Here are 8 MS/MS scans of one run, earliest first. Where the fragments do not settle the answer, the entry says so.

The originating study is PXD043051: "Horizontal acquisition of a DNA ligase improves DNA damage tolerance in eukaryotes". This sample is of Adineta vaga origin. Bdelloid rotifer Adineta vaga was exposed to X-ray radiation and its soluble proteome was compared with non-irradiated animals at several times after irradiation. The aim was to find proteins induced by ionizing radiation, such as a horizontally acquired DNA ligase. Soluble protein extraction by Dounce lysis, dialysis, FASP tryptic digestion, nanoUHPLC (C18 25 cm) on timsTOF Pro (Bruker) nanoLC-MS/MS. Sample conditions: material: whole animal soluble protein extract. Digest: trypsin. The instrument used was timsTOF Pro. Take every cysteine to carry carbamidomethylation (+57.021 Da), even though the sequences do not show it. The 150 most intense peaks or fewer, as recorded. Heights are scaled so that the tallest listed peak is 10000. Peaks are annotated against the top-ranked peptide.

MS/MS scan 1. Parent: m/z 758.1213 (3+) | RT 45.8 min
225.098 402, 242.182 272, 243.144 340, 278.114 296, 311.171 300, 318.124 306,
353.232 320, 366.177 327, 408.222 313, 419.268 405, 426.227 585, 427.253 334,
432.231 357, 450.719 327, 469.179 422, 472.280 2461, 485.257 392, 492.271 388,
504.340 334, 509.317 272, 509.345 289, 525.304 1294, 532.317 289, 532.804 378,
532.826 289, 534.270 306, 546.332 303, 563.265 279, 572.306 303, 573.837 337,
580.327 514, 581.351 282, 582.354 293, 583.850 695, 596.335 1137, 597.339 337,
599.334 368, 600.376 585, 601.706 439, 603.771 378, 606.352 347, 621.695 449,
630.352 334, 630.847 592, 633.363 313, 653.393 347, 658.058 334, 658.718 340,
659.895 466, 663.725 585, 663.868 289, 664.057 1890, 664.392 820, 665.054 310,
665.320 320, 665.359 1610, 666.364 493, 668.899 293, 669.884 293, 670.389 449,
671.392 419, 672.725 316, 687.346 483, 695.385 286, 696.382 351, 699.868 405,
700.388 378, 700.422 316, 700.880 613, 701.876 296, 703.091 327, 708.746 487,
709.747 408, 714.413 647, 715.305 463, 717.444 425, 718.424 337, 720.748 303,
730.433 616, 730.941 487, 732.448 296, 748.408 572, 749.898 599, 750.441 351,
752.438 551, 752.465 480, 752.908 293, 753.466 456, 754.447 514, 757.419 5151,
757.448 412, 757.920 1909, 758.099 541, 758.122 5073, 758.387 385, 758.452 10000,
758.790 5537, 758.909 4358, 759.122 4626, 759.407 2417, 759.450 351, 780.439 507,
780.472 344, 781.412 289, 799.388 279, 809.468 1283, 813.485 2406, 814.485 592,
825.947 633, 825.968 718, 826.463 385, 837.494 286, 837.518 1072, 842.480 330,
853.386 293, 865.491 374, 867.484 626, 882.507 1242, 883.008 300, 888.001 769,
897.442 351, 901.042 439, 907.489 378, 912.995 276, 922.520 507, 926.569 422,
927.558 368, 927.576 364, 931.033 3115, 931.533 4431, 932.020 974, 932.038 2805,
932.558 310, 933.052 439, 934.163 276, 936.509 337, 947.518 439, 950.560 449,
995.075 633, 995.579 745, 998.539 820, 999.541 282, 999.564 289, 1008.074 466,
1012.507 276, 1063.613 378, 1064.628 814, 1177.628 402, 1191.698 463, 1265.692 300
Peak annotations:
y_4 472.280
y_5 +K 600.376
y_6 +N 714.413
y_7 +V 813.485
y_8 +I 926.569
y_9 +H 1063.613
y_9 2+ 532.317
y_11 2+ +TT 633.363
y_13 2+ +VA 718.424
y_16 2+ +GSA 825.968
y_17 2+ +L 882.507
y_18 2+ +P 931.033
b_5 509.345
b_9 837.518
b_9 2+ 419.268
b_15 2+ 730.433
b_18 2+ +VNK 901.042
y_5-H2O 582.354
y_10-H2O 2+ 573.837
y_18-NH3 2+ 922.520
b_12-NH3 2+ 546.332
b_13-H2O 1191.698
a_3 242.182
p-NH3 3+ 752.438
p 3+ 758.122
PLGSAV internal 525.304
b_15 2+ isotope 730.941
p 3+ isotope 758.452
p 3+ 2nd isotope 758.790
p 3+ 3rd isotope 759.122
y_7 isotope 814.485
y_16 2+ isotope 826.463
y_17 2+ isotope 883.008
y_8 isotope 927.576
y_18 2+ isotope 931.533
y_18 2+ 2nd isotope 932.038
Plausible peptides:
1. LGVK[Methyl]PLGSAVATTHIVNKPDLK, probability 0.65

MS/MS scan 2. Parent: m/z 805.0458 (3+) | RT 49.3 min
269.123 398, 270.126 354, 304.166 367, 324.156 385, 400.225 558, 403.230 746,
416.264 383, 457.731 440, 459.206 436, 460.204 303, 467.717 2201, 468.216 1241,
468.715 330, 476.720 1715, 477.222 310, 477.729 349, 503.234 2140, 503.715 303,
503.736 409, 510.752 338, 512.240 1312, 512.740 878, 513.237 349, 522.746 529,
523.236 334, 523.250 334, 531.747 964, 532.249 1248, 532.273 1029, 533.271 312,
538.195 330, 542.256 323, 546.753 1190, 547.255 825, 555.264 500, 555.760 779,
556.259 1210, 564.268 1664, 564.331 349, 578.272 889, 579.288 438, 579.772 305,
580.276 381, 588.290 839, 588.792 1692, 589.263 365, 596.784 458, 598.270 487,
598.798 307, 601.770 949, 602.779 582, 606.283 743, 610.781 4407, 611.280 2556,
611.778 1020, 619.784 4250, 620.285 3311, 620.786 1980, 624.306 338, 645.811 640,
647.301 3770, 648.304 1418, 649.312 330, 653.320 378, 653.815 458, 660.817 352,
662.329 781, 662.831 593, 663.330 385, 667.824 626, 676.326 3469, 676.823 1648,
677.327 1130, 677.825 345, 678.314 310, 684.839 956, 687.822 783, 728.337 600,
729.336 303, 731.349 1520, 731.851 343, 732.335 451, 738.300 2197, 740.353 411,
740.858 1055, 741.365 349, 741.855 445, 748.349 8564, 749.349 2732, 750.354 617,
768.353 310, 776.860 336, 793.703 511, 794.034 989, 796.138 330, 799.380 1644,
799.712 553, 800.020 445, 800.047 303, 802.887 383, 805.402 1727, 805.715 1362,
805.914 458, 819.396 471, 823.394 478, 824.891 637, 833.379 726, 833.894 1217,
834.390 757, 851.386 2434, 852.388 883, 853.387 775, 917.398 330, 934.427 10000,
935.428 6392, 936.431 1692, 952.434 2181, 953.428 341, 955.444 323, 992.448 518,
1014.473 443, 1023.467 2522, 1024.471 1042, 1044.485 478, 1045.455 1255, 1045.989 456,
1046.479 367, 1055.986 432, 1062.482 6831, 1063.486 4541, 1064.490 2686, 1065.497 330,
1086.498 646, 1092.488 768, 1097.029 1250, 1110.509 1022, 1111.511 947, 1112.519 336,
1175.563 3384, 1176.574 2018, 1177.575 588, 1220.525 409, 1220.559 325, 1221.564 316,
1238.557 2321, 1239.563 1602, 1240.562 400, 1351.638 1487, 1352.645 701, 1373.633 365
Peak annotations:
b_6 578.272
b_7 +C 738.300
b_8 +I 851.386
b_9 +T 952.434
b_9 2+ 476.720
b_10 +A 1023.467
b_10 2+ 512.240
b_11 +S 1110.509
b_11 2+ 555.760
b_12 +Q 1238.557
b_12 2+ 619.784
b_13 +I 1351.638
b_13 2+ 676.326
b_14 2+ +Q 740.353
b_17 2+ +WTE[Methyl] 955.444
y_6-NH3 731.349
y_8-H2O 1044.485
y_8-H2O 2+ 522.746
y_8-NH3 2+ 523.236
y_9-H2O 2+ 579.288
b_9-H2O 934.427
b_9-H2O 2+ 467.717
b_10-H2O 2+ 503.234
b_11-H2O 1092.488
b_11-H2O 2+ 546.753
b_12-H2O 1220.559
b_12-H2O 2+ 610.781
b_13-NH3 2+ 667.824
b_15-NH3 2+ 824.891
a_8 823.394
p-NH3 3+ 799.380
b_9-H2O 2+ isotope 468.216
b_9-H2O 2+ 2nd isotope 468.715
b_9 2+ isotope 477.222
b_9 2+ 2nd isotope 477.729
b_10-H2O 2+ isotope 503.736
b_10 2+ isotope 512.740
b_10 2+ 2nd isotope 513.237
y_8-H2O 2+ isotope 523.250
b_11-H2O 2+ isotope 547.255
b_12-H2O 2+ isotope 611.280
b_12-H2O 2+ 2nd isotope 611.778
b_12 2+ isotope 620.285
b_12 2+ 2nd isotope 620.786
b_13 2+ isotope 676.823
b_13 2+ 2nd isotope 677.327
b_13 2+ 3rd isotope 677.825
p-NH3 3+ isotope 799.712
p-NH3 3+ 2nd isotope 800.047
b_8 isotope 852.388
b_8 2nd isotope 853.387
b_9-H2O isotope 935.428
b_9-H2O 2nd isotope 936.431
b_10 isotope 1024.471
b_11 isotope 1111.511
b_11 2nd isotope 1112.519
b_12-H2O isotope 1221.564
b_12 isotope 1239.563
b_12 2nd isotope 1240.562
b_13 isotope 1352.645
Plausible peptides:
1. SHPGQACITASQIQWTE[Methyl]EVEK, probability 0.45
2. SHPGQACITASQIQWTEEVE[Methyl]K, probability 0.20
3. SHPGQACITASQIQWTEE[Methyl]VEK, probability 0.20
The peaks do not settle the modification site.

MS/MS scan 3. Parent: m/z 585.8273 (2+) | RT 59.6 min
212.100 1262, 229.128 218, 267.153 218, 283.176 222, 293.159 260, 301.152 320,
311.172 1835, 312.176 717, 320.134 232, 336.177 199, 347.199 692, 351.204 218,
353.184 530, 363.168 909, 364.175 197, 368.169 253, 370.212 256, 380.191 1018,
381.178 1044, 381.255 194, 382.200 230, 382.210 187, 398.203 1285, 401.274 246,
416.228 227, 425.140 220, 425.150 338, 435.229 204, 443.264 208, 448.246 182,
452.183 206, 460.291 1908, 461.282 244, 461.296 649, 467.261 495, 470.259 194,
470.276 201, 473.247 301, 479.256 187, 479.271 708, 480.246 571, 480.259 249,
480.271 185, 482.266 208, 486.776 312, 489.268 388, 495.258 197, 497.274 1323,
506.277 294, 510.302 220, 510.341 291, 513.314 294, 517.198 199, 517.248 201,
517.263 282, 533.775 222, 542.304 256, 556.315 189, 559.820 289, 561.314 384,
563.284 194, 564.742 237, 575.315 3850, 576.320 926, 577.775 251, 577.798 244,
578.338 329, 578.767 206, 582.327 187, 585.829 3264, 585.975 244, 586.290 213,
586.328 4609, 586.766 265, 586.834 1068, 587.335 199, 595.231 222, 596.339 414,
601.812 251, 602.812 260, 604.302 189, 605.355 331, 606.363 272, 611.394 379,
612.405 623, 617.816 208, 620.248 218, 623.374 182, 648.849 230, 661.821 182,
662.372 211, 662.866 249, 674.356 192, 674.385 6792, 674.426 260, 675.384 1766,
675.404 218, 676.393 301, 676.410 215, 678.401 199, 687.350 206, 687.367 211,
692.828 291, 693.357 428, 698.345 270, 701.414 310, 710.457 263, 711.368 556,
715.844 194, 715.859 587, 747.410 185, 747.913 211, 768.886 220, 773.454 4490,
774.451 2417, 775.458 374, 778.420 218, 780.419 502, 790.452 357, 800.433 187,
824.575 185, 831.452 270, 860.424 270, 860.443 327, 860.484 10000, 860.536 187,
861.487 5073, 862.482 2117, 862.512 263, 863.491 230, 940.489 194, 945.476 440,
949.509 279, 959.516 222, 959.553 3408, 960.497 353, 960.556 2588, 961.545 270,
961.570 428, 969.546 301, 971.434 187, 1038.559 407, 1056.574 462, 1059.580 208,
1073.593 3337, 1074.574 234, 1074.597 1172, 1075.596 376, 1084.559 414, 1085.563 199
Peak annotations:
y_3 +TAR 347.199
y_4 +L 460.291
y_5 +D 575.315
y_6 +V 674.385
y_7 +V 773.454
y_8 +S 860.484
y_9 +V 959.553
y_10 +N 1073.593
b_2 +PN 212.100
b_3 +V 311.172
b_4 +S 398.203
b_5 +V 497.274
b_6 +V 596.339
b_7 +D 711.368
y_2-NH3 229.128
y_4-NH3 443.264
y_10-NH3 1056.574
b_3-H2O 293.159
b_4-H2O 380.191
b_4-NH3 381.178
b_5-H2O 479.256
b_5-NH3 480.246
b_6-H2O 578.338
b_7-H2O 693.357
a_3 283.176
a_4 370.212
p 2+ 585.829
NVS internal 301.152
b_3 isotope 312.176
y_4 isotope 461.296
y_5 isotope 576.320
p 2+ isotope 586.328
p 2+ 2nd isotope 586.834
p 2+ 3rd isotope 587.335
y_6 isotope 675.384
y_6 2nd isotope 676.393
y_7 isotope 774.451
y_7 2nd isotope 775.458
y_8 isotope 861.487
y_9 isotope 960.556
y_10 isotope 1074.597
y_10 2nd isotope 1075.596
Plausible peptides:
1. PNVSVVDLTAR, probability 0.99
PTMs: none | Elemental formula: C50H87N15O17

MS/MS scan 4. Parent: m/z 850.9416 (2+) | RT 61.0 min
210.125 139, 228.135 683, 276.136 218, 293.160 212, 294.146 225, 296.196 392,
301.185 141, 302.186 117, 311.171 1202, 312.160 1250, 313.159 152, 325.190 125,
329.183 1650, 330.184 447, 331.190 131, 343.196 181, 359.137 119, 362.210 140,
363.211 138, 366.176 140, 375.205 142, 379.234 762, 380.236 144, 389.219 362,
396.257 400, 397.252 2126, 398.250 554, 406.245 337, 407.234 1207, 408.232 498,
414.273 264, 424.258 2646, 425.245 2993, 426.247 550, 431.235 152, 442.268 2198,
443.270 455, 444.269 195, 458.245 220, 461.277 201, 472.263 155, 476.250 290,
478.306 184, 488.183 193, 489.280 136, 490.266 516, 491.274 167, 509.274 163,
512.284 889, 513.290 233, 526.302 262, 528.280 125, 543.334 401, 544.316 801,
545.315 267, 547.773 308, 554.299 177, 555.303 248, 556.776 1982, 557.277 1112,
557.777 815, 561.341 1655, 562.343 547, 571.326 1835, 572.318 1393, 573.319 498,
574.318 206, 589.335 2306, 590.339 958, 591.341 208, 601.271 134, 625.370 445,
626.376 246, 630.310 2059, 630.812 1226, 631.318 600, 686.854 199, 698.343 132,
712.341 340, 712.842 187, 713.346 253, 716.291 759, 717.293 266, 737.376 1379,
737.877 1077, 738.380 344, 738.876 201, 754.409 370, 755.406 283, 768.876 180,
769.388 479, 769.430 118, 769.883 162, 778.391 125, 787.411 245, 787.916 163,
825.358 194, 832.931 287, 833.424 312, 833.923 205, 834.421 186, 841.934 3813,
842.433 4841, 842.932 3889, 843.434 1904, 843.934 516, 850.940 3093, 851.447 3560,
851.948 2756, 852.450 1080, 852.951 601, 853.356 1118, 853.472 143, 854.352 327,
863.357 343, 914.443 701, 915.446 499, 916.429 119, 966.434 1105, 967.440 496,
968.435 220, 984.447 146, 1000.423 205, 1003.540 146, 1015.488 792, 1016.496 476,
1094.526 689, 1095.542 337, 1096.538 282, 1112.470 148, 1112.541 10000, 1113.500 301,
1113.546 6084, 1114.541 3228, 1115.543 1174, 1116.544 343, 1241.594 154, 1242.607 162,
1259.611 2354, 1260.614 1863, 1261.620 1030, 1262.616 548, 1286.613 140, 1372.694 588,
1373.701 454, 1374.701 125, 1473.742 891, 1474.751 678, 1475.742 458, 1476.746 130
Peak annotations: no ion series assigned
Plausible peptides: not identified

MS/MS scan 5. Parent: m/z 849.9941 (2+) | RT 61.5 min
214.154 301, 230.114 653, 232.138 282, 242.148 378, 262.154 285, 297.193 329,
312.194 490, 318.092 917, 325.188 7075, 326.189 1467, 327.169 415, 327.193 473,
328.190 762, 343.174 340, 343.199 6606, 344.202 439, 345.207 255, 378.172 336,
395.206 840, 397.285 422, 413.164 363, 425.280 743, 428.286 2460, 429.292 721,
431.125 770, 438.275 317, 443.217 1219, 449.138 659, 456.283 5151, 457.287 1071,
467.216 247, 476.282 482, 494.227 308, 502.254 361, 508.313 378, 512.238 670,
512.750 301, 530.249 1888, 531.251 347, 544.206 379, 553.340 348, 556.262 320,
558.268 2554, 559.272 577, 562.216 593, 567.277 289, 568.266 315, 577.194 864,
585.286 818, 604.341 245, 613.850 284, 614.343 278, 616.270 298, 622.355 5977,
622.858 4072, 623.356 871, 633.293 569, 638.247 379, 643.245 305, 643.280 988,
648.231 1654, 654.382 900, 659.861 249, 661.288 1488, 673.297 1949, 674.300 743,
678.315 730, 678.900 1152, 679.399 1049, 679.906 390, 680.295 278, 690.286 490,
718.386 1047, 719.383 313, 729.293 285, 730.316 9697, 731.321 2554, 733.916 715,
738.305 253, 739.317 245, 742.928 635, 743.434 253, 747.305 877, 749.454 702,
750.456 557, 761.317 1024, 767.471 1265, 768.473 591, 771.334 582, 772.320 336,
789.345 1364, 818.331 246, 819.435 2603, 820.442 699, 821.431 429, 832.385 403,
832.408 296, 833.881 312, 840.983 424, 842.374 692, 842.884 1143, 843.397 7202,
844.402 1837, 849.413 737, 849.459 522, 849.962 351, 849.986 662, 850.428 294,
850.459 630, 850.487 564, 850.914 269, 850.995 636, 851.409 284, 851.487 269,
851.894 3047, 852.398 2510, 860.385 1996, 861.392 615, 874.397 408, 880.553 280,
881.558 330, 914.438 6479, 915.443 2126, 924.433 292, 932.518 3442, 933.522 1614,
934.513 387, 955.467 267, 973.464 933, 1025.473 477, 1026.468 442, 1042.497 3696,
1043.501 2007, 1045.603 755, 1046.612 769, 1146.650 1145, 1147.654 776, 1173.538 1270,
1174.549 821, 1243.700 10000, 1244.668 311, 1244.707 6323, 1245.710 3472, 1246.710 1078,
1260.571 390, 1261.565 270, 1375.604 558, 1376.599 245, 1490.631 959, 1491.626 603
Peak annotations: no ion series assigned
Plausible peptides: none found

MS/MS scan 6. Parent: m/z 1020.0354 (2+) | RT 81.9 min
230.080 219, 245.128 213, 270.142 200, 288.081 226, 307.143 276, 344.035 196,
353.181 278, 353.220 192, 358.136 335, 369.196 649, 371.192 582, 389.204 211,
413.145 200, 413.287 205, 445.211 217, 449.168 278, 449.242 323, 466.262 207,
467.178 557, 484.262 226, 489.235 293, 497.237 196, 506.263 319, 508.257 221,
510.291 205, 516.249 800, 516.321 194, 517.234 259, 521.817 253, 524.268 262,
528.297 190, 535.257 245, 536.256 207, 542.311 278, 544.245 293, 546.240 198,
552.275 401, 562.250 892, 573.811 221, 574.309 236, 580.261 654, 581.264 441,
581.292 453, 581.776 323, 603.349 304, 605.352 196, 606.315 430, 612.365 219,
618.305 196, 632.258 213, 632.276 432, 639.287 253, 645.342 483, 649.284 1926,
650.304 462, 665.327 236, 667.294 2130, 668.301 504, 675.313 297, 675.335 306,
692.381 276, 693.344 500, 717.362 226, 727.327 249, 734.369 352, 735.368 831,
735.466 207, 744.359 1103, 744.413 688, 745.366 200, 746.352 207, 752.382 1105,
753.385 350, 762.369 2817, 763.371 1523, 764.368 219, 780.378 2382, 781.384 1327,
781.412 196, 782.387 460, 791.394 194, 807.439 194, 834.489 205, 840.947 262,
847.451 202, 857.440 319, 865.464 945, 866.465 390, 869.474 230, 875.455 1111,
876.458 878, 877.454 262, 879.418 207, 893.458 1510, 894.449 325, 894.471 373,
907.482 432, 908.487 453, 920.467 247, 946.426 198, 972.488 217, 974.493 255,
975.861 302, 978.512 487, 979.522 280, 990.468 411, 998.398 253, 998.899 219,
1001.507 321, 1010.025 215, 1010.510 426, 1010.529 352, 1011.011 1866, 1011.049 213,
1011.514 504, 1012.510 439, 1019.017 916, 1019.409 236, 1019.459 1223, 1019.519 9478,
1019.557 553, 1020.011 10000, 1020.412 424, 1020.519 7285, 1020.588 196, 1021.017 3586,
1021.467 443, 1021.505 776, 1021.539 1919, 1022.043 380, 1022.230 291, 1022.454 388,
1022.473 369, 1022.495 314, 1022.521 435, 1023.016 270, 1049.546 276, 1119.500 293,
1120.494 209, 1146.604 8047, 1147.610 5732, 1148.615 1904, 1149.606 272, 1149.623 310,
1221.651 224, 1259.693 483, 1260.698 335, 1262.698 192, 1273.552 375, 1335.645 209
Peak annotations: no ion series assigned
Plausible peptides: no reliable match

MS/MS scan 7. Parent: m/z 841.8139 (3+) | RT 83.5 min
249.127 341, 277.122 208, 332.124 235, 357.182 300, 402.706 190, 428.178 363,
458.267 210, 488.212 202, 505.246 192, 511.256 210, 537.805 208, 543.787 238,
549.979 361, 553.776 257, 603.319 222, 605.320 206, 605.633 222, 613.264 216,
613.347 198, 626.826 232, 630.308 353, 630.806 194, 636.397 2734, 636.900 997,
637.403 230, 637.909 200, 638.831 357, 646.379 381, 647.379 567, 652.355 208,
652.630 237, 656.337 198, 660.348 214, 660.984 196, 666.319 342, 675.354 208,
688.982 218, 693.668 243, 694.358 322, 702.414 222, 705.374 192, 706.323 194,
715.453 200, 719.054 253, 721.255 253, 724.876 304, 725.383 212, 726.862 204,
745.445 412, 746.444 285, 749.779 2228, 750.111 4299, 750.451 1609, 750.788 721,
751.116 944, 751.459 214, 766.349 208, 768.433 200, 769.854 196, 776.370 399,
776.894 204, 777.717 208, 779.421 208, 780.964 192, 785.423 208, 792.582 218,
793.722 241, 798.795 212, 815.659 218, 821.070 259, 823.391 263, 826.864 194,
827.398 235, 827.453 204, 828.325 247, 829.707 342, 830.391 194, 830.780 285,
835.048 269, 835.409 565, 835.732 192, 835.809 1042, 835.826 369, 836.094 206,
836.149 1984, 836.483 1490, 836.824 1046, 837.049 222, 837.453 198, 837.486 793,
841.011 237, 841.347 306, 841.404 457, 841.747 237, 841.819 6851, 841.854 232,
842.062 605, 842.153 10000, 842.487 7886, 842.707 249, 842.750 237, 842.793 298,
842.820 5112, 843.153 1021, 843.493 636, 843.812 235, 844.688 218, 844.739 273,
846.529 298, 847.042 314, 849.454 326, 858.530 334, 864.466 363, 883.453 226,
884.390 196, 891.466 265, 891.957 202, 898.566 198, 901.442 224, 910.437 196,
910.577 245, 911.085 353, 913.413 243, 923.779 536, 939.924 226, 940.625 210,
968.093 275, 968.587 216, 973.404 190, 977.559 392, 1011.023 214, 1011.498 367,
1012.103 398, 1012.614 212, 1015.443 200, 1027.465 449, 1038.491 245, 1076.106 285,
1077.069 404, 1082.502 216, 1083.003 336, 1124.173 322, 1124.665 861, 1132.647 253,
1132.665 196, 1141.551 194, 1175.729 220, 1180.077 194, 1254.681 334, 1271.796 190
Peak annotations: no ion series assigned
Plausible peptides: unknown

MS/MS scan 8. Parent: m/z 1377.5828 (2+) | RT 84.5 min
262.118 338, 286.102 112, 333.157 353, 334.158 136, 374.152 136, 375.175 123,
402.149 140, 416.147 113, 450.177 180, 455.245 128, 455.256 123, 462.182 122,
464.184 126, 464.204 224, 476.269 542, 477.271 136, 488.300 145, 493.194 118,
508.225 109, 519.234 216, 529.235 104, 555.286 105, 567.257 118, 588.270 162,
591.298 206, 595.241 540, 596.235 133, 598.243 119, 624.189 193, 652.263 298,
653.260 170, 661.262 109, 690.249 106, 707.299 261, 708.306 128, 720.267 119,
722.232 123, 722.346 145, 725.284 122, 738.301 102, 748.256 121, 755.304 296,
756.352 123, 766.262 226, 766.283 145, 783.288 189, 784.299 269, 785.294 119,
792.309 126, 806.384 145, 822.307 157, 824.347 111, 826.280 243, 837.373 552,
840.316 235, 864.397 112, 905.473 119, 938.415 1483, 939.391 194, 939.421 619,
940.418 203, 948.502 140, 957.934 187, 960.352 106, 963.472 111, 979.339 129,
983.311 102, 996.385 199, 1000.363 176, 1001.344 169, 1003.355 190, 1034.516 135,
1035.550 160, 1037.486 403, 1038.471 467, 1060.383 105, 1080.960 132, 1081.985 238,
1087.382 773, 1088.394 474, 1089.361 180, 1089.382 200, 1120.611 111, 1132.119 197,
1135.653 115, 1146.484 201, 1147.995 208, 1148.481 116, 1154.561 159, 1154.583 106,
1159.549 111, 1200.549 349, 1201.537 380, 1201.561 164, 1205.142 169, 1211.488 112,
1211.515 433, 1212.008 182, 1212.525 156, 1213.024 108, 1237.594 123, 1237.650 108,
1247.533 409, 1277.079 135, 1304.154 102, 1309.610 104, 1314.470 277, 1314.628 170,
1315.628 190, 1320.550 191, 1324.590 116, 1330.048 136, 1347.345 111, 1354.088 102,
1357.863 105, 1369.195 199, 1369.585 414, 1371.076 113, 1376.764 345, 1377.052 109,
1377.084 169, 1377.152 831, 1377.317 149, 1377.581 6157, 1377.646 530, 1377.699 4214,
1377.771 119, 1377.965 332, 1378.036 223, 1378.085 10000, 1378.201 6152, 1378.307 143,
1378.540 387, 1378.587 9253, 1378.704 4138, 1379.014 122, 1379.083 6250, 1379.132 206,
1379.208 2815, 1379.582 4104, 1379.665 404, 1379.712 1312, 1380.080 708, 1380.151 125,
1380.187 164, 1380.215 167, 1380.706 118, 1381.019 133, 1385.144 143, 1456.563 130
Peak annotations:
y_4 476.269
y_5 +D 591.298
y_6 +M 722.346
y_7 +D 837.373
y_8 +T 938.415
y_9 +V 1037.486
y_10 +Y 1200.549
y_22 2+ 1211.515
y_24 2+ +FA 1320.550
b_2 +NF 262.118
b_3 +A 333.157
b_4 +M 464.204
b_5 +M 595.241
b_6 +G 652.263
p 2+ 1377.581
IYVT internal 477.271
b_3 isotope 334.158
y_8 isotope 939.421
y_8 2nd isotope 940.418
y_10 isotope 1201.561
y_22 2+ isotope 1212.008
Plausible peptides:
1. NFAMMGLGCGEGGHIYVTDMDSIEK with a sodium ion in place of a proton (+21.982 Da); the site is not settled, probability 0.90